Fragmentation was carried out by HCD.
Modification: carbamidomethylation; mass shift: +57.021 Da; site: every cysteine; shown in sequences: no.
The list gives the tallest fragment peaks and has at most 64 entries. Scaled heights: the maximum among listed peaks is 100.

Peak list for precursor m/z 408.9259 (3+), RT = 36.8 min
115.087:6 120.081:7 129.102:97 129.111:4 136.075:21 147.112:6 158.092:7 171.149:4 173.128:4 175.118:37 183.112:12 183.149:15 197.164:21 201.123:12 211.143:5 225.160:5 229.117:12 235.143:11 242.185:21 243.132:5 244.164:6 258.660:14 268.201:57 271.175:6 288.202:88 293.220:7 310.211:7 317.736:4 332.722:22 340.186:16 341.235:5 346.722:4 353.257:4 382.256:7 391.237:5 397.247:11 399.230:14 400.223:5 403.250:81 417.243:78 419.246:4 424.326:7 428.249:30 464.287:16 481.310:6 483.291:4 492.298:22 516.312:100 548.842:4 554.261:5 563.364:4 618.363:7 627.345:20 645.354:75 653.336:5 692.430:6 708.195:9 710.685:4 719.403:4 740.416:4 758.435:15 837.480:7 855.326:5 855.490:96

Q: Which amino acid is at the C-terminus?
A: It is arginine (R).

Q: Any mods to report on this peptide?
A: No, none to report.

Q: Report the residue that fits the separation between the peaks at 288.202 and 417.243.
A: The spacing comes out at 129.041. That corresponds to glutamate (E), residue mass 129.043.

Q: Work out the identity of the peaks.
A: y1 (175.118), y2 (288.202), y3 (417.243), y4 (516.312), y4^2+ (258.660), y5 (645.354), y6 (758.435), y7 (855.490), y7^2+ (428.249), y8^2+ (492.298), y9^2+ (548.842), b2 (242.185), y1-NH3 (158.092), y2-NH3 (271.175), y3-H2O (399.230), y5-H2O (627.345), y7-H2O (837.480), y7-H2O^2+ (419.246), y8-H2O^2+ (483.291), b2-NH3 (225.160), b3-NH3 (353.257), b6-NH3 (692.430), b6-NH3^2+ (346.722), precursor-NH3^3+ (403.250), int. PL-CO (183.149), int. EV-CO (201.123), int. PL (211.143), int. EV (229.117), int. LE (243.132), int. PLE (340.186)

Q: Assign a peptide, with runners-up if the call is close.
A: KLKPLEVELR
Assignment confidence: 99%

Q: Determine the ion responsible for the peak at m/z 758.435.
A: The m/z 758.435 peak is y6, meaning the last 6 residues (LEVELR), charge 1+.

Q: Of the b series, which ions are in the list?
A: b2.